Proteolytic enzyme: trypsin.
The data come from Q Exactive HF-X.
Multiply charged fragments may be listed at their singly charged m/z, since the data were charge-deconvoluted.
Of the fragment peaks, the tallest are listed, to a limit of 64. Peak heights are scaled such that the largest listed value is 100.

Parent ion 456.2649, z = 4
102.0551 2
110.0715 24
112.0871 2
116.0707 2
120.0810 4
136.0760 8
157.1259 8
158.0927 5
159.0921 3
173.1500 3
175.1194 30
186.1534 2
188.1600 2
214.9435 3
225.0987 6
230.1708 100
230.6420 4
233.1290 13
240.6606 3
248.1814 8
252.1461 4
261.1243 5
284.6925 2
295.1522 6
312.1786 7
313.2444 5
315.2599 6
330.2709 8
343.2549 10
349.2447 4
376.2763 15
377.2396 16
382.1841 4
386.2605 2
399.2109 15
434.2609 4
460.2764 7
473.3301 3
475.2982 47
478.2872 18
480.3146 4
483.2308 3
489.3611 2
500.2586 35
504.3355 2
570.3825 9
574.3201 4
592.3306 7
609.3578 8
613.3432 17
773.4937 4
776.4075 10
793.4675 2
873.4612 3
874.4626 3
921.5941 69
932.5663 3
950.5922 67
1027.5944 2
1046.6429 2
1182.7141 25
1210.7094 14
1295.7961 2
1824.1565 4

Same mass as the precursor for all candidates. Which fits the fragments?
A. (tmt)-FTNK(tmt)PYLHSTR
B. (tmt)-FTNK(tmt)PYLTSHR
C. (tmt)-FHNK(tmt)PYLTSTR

B
How many b and y ions does each candidate match? 10 for A, 12 for B and 2 for C.

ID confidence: 99%
Interpreted peaks: H immonium 110.0715, R-NH3 immonium 112.0871, F immonium 120.0810, Y immonium 136.0760, y1-NH3 158.0927, y1 175.1194, tag ion 230.1708, y2-NH3 295.1522, y2 312.1786, a1 349.2447, b1 377.2396, y3-NH3 382.1841, y3 399.2109, b2-H2O 460.2764, b4^2 475.2982, b2 478.2872, y4-NH3 483.2308, y4 500.2586, b3-H2O 574.3201, b3 592.3306, y5 613.3432, y6 776.4075, y7 873.4612, b4-NH3 932.5663, b5 1046.6429